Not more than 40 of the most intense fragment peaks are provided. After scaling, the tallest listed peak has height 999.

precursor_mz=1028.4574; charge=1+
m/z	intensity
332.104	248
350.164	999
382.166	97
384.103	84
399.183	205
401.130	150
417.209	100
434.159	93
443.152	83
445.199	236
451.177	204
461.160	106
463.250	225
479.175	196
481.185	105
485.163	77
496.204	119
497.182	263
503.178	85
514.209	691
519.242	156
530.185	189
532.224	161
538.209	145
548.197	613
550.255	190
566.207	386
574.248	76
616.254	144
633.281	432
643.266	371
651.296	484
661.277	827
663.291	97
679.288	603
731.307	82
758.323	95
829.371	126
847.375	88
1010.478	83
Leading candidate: SEDFSLPAY, secure, 99%
PTMs: none; Theoretical neutral mass: 1027.4498 Da; Matched intensity: 55%; Bonds covered: 5 of 8; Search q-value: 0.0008; Protein match: Cytochrome c oxidase subunit 4 isoform 1, mitochondrial (COX4I1, P13073); Neutral mass: 1027.450 Da
Peak annotations: b3 332.104 | y3 350.164 | a4 451.177 | b4-H2O 461.160 | y4 463.250 | b4 479.175 | a5 538.209 | b5-H2O 548.197 | b5 566.207 | a6 651.296 | b6-H2O 661.277 | b6 679.288 | b7-H2O 758.323 | b8-H2O 829.371 | b8 847.375

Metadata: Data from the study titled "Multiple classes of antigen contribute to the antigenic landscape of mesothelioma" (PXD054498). Organism(s): Homo sapiens. Recorded for this sample: material: pleural effusion cells; clinical group: epithelioid malignant pleural mesothelioma; extract: HLA class I peptides (W6/32 immunoprecipitation). The peptides under study were measured in the absence of a protease digestion step. The mass spectrometer was Bruker Daltonics timsTOF series.